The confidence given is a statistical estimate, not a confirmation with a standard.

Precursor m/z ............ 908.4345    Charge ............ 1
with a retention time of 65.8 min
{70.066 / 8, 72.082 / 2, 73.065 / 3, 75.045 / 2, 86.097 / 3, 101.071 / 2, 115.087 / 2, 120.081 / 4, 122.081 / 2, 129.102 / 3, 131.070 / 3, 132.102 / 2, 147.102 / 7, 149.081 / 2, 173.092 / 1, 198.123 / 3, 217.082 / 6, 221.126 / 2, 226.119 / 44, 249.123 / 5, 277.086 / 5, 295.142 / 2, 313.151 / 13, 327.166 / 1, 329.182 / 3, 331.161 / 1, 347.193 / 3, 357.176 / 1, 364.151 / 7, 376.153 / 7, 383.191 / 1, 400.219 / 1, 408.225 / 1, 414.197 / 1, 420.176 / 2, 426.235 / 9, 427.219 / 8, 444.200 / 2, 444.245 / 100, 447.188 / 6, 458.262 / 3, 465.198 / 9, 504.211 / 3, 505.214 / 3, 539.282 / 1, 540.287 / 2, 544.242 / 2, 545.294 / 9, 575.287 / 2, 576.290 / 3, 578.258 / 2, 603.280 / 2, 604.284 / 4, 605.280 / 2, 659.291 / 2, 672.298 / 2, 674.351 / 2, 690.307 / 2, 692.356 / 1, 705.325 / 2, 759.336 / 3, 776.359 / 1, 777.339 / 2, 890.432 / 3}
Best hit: SEFTPQSI [firm]
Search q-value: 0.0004
Neutral mass: 907.427 Da
Stretches of unproven order: S1-E2
Assigned peaks:
- 132.10: y1
- 347.19: y3
- 444.25: y4
- 545.29: y5
- 692.36: y6
- 217.08: b2
- 364.15: b3
- 465.20: b4
- 690.31: b6
- 777.34: b7
- 329.18: y3-H2O
- 426.24: y4-H2O
- 427.22: y4-NH3
- 674.35: y6-H2O
- 447.19: b4-H2O
- 544.24: b5-H2O
- 672.30: b6-H2O
- 759.34: b7-H2O
- 890.43: precursor-H2O
- 198.12: int PQ-CO
- 221.13: int FT-CO
- 226.12: int PQ
- 249.12: int FT
- 295.14: int PQS-H2O
- 313.15: int PQS
- 327.17: int TPQ
- 414.20: int TPQS
- 70.07: immonium P
- 86.10: immonium L/I
- 101.07: immonium Q
- 120.08: immonium F

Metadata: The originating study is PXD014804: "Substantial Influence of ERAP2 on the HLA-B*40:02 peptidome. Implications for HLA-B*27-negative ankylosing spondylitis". The sample was obtained from Homo sapiens. Recorded for this sample: strain: HMy2.C1R transfected with HLA-B*40:02; material: B lymphoblastoid cells; extract: HLA class I-bound peptides (W6/32 immunoaffinity, acid elution). Keep in mind that nobody digested this sample with a protease before measuring it. The fragmentation method was HCD, and the measurements were made on Q Exactive.